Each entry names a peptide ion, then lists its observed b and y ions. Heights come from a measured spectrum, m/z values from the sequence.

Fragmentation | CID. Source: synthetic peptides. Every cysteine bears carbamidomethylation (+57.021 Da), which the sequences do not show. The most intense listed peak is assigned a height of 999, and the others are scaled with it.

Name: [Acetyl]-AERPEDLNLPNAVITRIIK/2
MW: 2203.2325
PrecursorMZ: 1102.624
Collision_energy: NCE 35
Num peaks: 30
399.199 90 b3
625.294 140 b5
630.430 10 y5
681.836 70 b12(2+)
740.321 999 b6
743.514 20 y6
842.582 20 y7
853.405 30 b7
903.528 20 y16(2+)
913.619 20 y8
916.487 180 b16(2+)
967.448 90 b8
973.029 160 b17(2+)
981.578 320 y17(2+)
1027.662 10 y9
1029.571 270 b18(2+)
1046.100 20 y18(2+)
1080.532 180 b9
1124.715 120 y10
1177.585 10 b10
1237.799 60 y11
1291.628 30 b11
1351.842 40 y12
1362.665 30 b12
1461.733 50 b13
1464.926 769 y13
1574.817 40 b14
1579.953 110 y14
1675.865 10 b15
1806.048 100 y16

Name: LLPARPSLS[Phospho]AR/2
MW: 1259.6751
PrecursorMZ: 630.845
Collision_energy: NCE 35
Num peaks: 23
227.175 40 b2
246.156 240 y2
355.665 10 y6(2+)
395.265 30 b4
413.154 60 y3
424.771 30 b8(2+)
433.716 10 y7(2+)
469.234 999 y8(2+)
508.270 70 b9(2+)
517.761 979 y9(2+)
526.238 80 y4
543.789 20 b10(2+)
551.366 270 b5
574.303 80 y10(2+)
613.271 460 y5
710.323 240 y6
735.451 30 b7
848.535 60 b8
866.424 20 y7
937.461 10 y8
1015.534 20 b9
1034.514 120 y9
1086.571 40 b10

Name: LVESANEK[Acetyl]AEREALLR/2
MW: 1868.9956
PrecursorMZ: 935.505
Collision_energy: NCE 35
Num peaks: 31
288.203 20 y2
401.287 30 y3
429.234 10 b4
472.324 220 y4
500.271 10 b5
564.330 160 y9(2+)
601.367 140 y5
628.852 40 y10(2+)
685.873 20 y11(2+)
699.847 30 b12(2+)
721.392 50 y12(2+)
735.365 30 b13(2+)
743.357 30 b7
757.468 230 y6
764.908 999 y13(2+)
829.429 70 y14(2+)
848.449 10 b15(2+)
878.963 50 y15(2+)
886.510 20 y7
913.463 80 b8
957.548 20 y8
984.500 20 b9
1113.542 30 b10
1127.653 60 y9
1269.643 60 b11
1370.739 60 y11
1398.686 190 b12
1441.776 20 y12
1469.723 60 b13
1582.807 60 b14
1695.891 180 b15

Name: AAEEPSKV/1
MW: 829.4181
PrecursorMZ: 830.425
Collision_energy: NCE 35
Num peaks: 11
246.181 70 y2
272.124 20 b3
333.213 50 y3
401.167 60 b4
430.266 999 y4
498.219 30 b5
559.309 230 y5
585.251 80 b6
688.351 70 y6
713.346 170 b7
759.388 40 y7

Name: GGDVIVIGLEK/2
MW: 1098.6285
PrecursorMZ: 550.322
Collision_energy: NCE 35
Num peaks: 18
230.077 120 b3
276.155 70 y2
329.146 360 b4
329.710 50 y6(2+)
389.239 150 y3
442.230 599 b5
446.261 719 y4
493.300 40 y9(2+)
541.298 519 b6
559.345 430 y5
654.382 629 b7
658.413 949 y6
711.404 170 b8
771.497 999 y7
824.488 120 b9
870.566 60 y8
953.530 80 b10
985.593 10 y9

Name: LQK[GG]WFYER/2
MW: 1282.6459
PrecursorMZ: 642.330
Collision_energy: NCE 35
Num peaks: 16
242.150 160 b2
304.162 120 y2
335.687 20 b4(2+)
400.690 20 y5(2+)
467.225 420 y3
484.288 619 b3
521.759 539 y6(2+)
585.788 759 y7(2+)
614.293 719 y4
670.367 150 b4
800.373 999 y5
817.436 140 b5
980.499 90 b6
1042.510 919 y6
1109.542 110 b7
1170.569 10 y7

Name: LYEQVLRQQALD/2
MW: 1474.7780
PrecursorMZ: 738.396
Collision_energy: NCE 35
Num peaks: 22
247.129 30 y2
277.155 10 b2
318.166 30 y3
446.225 20 y4
515.788 10 b8(2+)
534.256 30 b4
574.283 50 y5
579.817 120 b9(2+)
600.323 40 y10(2+)
615.336 799 b10(2+)
633.324 50 b5
671.878 999 b11(2+)
681.854 20 y11(2+)
730.384 150 y6
746.408 40 b6
843.468 80 y7
902.509 140 b7
942.537 30 y8
1030.568 80 b8
1070.595 10 y9
1158.627 120 b9
1229.664 130 b10